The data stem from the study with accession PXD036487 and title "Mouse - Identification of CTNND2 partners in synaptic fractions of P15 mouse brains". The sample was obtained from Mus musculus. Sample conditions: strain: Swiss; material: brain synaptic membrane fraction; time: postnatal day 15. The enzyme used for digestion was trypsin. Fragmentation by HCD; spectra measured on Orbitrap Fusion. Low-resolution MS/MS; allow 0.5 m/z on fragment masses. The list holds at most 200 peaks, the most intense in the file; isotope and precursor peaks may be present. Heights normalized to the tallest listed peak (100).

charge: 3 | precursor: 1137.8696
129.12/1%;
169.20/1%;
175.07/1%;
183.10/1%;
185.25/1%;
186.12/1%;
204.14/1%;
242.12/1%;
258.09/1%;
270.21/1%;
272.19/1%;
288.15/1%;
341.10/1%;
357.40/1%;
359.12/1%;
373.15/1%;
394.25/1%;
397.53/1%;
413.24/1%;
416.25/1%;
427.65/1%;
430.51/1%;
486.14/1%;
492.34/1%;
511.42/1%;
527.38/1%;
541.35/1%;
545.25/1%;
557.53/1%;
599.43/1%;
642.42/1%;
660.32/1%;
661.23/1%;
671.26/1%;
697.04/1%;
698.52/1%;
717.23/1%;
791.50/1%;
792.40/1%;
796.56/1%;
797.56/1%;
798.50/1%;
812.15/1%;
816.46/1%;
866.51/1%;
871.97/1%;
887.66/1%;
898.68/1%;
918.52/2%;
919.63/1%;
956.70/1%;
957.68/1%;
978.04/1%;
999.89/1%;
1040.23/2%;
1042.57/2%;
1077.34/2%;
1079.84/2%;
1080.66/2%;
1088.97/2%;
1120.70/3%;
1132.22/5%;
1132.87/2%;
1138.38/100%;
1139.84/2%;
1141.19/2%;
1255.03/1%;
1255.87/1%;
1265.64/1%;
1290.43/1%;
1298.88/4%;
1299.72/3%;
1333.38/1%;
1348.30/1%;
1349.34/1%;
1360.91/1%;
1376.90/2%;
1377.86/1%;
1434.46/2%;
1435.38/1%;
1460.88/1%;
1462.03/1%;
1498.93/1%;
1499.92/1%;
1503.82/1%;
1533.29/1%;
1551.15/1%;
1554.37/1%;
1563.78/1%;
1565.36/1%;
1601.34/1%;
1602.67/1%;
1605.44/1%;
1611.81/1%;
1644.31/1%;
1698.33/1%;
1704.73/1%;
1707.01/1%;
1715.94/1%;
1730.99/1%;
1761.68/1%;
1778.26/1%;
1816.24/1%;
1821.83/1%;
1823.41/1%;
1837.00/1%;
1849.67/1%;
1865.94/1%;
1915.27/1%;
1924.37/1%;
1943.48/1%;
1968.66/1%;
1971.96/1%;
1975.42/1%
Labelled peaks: 492.34 [y3]; 661.23 [y10++]; 796.56 [y13++]; 918.52 [y15++]; 1040.23 [y17++]; 1141.19 [y19++]; 1255.03 [y21++]; 1298.88 [y22++]; 1348.30 [y23++]; 1376.90 [y24++]; 1434.46 [y25++]; 956.70 [y25+++]; 1498.93 [y26++]; 288.15 [b3]; 416.25 [b4]; 545.25 [b5]; 660.32 [b6]; 816.46 [b8]; 1333.38 [b13]; 1460.88 [b27++]
Candidate peptides:
  SSIQEDGVSEVSDKDEDSLASTRELIEMWR (prob. 0.99)
Modifications: none
Chemical formula: C141H227N39O57S
Theoretical neutral mass: 3410.5784 Da
Precursor error: +2.5 ppm